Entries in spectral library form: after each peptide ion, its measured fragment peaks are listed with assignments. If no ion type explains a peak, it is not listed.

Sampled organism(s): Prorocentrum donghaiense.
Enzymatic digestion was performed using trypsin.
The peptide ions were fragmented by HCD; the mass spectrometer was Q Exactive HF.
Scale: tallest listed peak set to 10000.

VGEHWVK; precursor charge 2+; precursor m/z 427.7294
129.102 / 10000 a2, 147.113 / 8220 y1, 755.382 / 6837 y6, 130.086 / 6424 y1-NH3
324.130 / 4872 internal GEH, 110.071 / 4475 immonium H, 609.277 / 4142 b5, 510.209 / 3841 internal GEHW
432.260 / 2899 y3, 569.319 / 2425 y4, 157.097 / 2149 b2, 581.280 / 1807 a5
102.055 / 1273 immonium E, 267.109 / 1111 internal EH, 246.183 / 948 y2, 159.092 / 774 immonium W
249.100 / 764 internal EH-H2O
Certainty: very high

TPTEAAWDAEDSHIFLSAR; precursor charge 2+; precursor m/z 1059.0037
1360.645 / 10000 y12, 593.339 / 9204 y5, 1546.727 / 8364 y13, 1245.619 / 7930 y11
930.514 / 7300 y8, 199.107 / 7124 b2, 333.187 / 7041 y3, 500.234 / 6870 b5
553.260 / 6191 b6-H2O, 571.270 / 6021 b6, 429.196 / 5757 b4, 171.112 / 5312 a2
1617.762 / 4783 y14, 399.186 / 4641 internal PTEA, 482.224 / 4619 b5-H2O, 446.271 / 4224 y4
411.186 / 4075 b4-H2O, 1045.541 / 3906 y9, 328.150 / 3889 internal PTE, 175.119 / 3662 y1
1174.583 / 3640 y10, 706.424 / 2947 y6, 282.144 / 2917 b3-H2O, 310.139 / 2864 internal PTE-H2O
470.224 / 2808 internal PTEAA, 300.155 / 2683 b3, 1688.796 / 2397 y15, 231.097 / 2349 internal TE
543.276 / 2303 a6, 472.239 / 2302 a5, 843.484 / 2284 y7, 181.097 / 2090 b2-H2O
246.155 / 2024 y2, 159.091 / 1566 immonium W, 401.203 / 1490 a4
Certainty: very high

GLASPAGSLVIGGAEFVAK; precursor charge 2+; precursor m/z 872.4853
778.407 / 10000 y8, 891.491 / 9841 y9, 171.112 / 9038 b2, 242.149 / 7381 b3
990.560 / 5746 y10, 143.118 / 5664 a2, 1415.785 / 5216 y15, 129.102 / 4713 y1-H2O
525.305 / 3866 internal PAGSLV, 120.081 / 3781 immonium F, 159.076 / 3764 internal AS, 218.150 / 3628 y2
147.112 / 3611 y1, 426.234 / 3557 b5, 313.150 / 3382 internal SPAG, 1247.699 / 3275 y13
329.181 / 3259 b4, 226.118 / 3209 internal PAG, 169.097 / 2840 internal PA, 408.222 / 2713 b5-H2O
1103.642 / 2575 y11, 721.385 / 2448 y7, 464.288 / 2284 y4, 317.218 / 2102 y3
311.171 / 1903 b4-H2O, 256.128 / 1893 internal ASP, 141.102 / 1821 internal PA-CO, 130.086 / 1804 y1-NH3
1190.673 / 1654 y12
Certainty: very high

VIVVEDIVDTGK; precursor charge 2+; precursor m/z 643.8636
185.164 / 10000 a2, 213.159 / 8975 b2, 1074.565 / 2893 y10, 876.427 / 2454 y8
305.182 / 2295 y3, 519.275 / 2217 y5, 171.149 / 2157 internal VV-CO, 312.226 / 2048 b3
975.495 / 1914 y9, 420.208 / 1830 y4, 747.386 / 1469 y7, 199.144 / 1091 internal VV
229.118 / 903 internal VE, 201.122 / 444 internal VE-CO, 632.356 / 441 y6, 129.102 / 419 y1-H2O
457.231 / 412 internal VEDI, 147.113 / 410 y1, 204.135 / 355 y2, 130.087 / 333 y1-NH3
328.188 / 329 internal VVE, 358.162 / 297 internal EDI, 402.198 / 268 y4-H2O
Certainty: very high

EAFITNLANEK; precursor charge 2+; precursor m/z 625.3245
120.081 / 10000 immonium F, 129.102 / 4214 y1-H2O, 789.410 / 3469 b7, 201.087 / 2722 b2
173.092 / 2712 a2, 147.112 / 2678 y1, 102.055 / 2209 a1, 130.086 / 1897 y1-NH3
215.138 / 1586 internal IT, 183.076 / 1396 b2-H2O, 390.200 / 1317 y3, 219.112 / 1201 internal AF
688.363 / 1188 y6, 348.154 / 1002 b3, 461.232 / 951 b4, 902.489 / 922 y8
197.128 / 895 internal IT-H2O, 191.117 / 765 internal AF-CO
Certainty: very high